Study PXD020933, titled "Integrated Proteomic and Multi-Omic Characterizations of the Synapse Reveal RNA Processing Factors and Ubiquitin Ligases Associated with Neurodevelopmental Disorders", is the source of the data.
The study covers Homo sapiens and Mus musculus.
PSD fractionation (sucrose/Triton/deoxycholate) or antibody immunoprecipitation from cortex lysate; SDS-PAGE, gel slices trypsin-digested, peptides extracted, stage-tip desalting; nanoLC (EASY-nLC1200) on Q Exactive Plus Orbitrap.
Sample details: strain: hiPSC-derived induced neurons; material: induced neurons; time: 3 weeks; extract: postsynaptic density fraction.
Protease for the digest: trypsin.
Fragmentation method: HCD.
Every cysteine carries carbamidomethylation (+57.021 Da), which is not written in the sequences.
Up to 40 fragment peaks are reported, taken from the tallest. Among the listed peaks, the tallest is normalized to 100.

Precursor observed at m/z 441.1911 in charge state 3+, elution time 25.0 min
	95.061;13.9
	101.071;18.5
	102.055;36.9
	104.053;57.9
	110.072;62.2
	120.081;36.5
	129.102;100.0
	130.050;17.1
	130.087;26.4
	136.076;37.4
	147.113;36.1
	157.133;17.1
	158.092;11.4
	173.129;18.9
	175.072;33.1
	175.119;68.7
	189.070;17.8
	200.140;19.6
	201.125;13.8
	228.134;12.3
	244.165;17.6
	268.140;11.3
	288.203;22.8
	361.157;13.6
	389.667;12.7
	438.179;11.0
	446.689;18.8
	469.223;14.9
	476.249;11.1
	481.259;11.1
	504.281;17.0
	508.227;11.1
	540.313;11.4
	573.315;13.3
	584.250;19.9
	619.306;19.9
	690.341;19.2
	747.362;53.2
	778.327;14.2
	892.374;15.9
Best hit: DSNINGHDYMR (prob. 0.99)
Chemical formula: C53H80N18O20S
Share of listed intensity explained: 39%
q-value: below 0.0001
Measured neutral mass: 1320.551 Da
Peaks accounted for:
104.05 immonium M
110.07 immonium H
136.08 immonium Y
158.09 y1-NH3
175.07 a2
175.12 y1
361.16 y5²⁺
389.67 y6²⁺
438.18 y7-NH3²⁺
446.69 y7²⁺
469.22 y3
584.25 y4
778.33 y6
892.37 y7